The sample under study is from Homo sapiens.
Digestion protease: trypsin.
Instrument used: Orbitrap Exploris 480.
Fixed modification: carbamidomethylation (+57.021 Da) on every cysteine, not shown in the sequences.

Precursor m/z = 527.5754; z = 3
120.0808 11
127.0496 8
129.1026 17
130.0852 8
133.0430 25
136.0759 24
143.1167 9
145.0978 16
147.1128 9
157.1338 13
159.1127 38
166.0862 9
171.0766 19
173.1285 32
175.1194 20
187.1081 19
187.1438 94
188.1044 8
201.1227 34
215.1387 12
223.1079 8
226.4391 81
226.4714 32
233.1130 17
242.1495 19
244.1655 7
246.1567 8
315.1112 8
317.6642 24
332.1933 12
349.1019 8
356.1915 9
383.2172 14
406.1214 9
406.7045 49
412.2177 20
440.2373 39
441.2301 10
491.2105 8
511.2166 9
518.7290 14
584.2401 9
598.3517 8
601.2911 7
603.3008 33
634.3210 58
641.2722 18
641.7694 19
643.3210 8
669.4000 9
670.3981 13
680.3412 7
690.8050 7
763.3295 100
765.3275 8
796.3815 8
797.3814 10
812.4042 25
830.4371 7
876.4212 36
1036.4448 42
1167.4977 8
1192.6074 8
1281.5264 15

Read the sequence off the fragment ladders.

The 3+ precursor ion, m/z 527.5754, has neutral mass 1579.704 Da.

y ions in order from the C-terminus, measured from water plus a proton (19.018):
y1 175.1194: +156.1016 = R
y2 246.1567: +71.0373 = A
y3 383.2172: +137.0605 = H
y4 440.2373: +57.0201 = G
y5 603.3008: +163.0635 = Y
y6 763.3295: +160.0287 = C(+57.02)
y7 876.4212: +113.0917 = L/I
y8 1036.4448: +160.0236 = C(+57.02)
y9 1167.4977: +131.0529 = M
y? 1281.5264: +114.0287 = tentatively N, or G + G
What remains between the final y ion and the whole peptide (MH+)? 299.19 = a gap (residues unknown)

Reading, N- to C-terminus: <gap 299.19><gap 114.0287>MCLCYGHAR (unresolved stretches are given as masses). I and L are not distinguished.

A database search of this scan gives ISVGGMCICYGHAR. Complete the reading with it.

ISV weighs 299.185, for the gap of 299.19.
GG weighs 114.043, for the gap of 114.0287.
Total: 1579.706 Da calculated, 1579.704 Da from the precursor.

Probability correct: 0.99
Interpreted peaks:
- 175.1194: y1
- 246.1567: y2
- 383.2172: y3
- 440.2373: y4
- 603.3008: y5
- 763.3295: y6
- 876.4212: y7
- 1036.4448: y8
- 518.7290: y8 2+
- 1167.4977: y9
- 584.2401: y9 2+
- 1281.5264: y11
- 641.2722: y11 2+
- 690.8050: y12 2+
- 201.1227: b2
- 173.1285: a2
- 349.1019: int(GMC)
- 406.1214: int(GGMC)
- 133.0430: immonium C(cam)
- 136.0759: immonium Y
- 641.7694: y11 2+ iso1